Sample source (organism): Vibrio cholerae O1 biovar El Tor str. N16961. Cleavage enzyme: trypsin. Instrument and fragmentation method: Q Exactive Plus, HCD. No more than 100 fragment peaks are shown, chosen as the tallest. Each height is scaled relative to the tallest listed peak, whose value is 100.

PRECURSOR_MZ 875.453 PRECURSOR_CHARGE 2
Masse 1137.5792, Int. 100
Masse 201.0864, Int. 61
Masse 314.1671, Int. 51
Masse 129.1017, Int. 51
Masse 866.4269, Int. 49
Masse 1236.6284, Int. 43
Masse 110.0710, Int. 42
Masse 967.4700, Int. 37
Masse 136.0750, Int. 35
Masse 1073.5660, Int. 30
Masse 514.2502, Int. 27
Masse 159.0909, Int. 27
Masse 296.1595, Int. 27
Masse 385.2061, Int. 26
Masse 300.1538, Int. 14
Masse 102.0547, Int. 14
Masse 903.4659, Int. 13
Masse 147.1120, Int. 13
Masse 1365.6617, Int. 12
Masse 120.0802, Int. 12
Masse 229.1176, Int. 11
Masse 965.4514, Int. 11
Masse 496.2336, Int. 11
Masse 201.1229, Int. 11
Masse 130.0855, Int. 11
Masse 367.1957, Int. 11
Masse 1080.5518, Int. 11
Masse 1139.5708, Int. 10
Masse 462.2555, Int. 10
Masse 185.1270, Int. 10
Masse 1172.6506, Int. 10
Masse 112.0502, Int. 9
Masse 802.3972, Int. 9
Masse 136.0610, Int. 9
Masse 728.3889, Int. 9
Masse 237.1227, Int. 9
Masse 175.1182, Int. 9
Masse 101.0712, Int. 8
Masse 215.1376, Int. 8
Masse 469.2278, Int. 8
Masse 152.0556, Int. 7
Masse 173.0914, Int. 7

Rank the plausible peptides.
EALAEVGITGM[+15.9949]TVSEVK, 99%

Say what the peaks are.
y1 +K	147.1120
y4 +SEV	462.2555
y8	866.4269
y9 +T	967.4700
y10 +I	1080.5518
y11 +G	1137.5792
y12 +V	1236.6284
y13 +E	1365.6617
b2 +EA	201.0864
b3 +L	314.1671
b4 +A	385.2061
b5 +E	514.2502
y1-H2O	129.1017
y1-NH3	130.0855
y12-CH4SO	1172.6506
y16-NH3^2	802.3972
b3-H2O	296.1595
b4-H2O	367.1957
b5-H2O	496.2336
a1	102.0547
a2	173.0914
AL internal	185.1270
TV internal	201.1229
IT internal	215.1376
EV internal	229.1176
AEV internal	300.1538

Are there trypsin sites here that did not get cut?
It has none.

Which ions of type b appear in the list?
b2, b3, b4 and b5.

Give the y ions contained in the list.
y1, y4, y8, y9, y10, y11, y12 and y13.